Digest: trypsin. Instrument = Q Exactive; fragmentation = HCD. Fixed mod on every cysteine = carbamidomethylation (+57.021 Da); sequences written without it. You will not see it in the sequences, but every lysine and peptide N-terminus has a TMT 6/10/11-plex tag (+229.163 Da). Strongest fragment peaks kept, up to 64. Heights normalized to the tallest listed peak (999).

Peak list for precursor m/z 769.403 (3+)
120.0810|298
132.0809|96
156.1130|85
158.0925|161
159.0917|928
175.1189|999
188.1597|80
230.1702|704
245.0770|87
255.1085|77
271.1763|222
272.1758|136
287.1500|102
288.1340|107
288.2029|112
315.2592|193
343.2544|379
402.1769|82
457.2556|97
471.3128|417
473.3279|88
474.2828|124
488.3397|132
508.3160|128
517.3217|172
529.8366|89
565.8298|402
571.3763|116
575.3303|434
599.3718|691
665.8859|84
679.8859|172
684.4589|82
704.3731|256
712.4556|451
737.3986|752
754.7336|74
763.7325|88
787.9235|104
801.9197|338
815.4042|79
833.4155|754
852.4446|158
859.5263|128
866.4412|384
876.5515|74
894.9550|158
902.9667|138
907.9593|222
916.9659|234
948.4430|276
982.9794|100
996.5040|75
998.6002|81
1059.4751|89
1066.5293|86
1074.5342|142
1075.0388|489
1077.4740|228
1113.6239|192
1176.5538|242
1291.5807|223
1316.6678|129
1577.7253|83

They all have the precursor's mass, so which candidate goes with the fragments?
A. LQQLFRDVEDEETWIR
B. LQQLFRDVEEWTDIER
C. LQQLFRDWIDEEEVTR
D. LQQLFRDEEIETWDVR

Choice A (LQQLFRDVEDEETWIR). The matched b and y ions number 21 for A, 14 for B, 11 for C and 11 for D.

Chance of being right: 0.99
Identified fragments: 175.1189 (y1), 288.2029 (y2), 474.2828 (y3), 575.3303 (y4), 704.3731 (y5), 833.4155 (y6), 948.4430 (y7), 1176.5538 (y9), 1291.5807 (y10), 343.2544 (b1), 471.3128 (b2), 599.3718 (b3), 712.4556 (b4), 859.5263 (b5), 508.3160 (b6^2+), 565.8298 (b7^2+), 679.8859 (b9^2+), 737.3986 (b10^2+), 801.9197 (b11^2+), 866.4412 (b12^2+), 916.9659 (b13^2+), 158.0925 (y1-17), 271.1763 (y2-17), 457.2556 (y3-17), 815.4042 (y6-18), 1059.4751 (y8-18), 1577.7253 (y12-17), 998.6002 (b6-17), 1113.6239 (b7-17), 907.9593 (b13-18^2+), 315.2592 (a1), 571.3763 (a3), 684.4589 (a4), 763.7325 (prec-17^3+), 245.0770 (ED internal), 288.1340 (TW internal), 120.0810 (F immonium), 159.0917 (W immonium), 230.1702 (intact tag)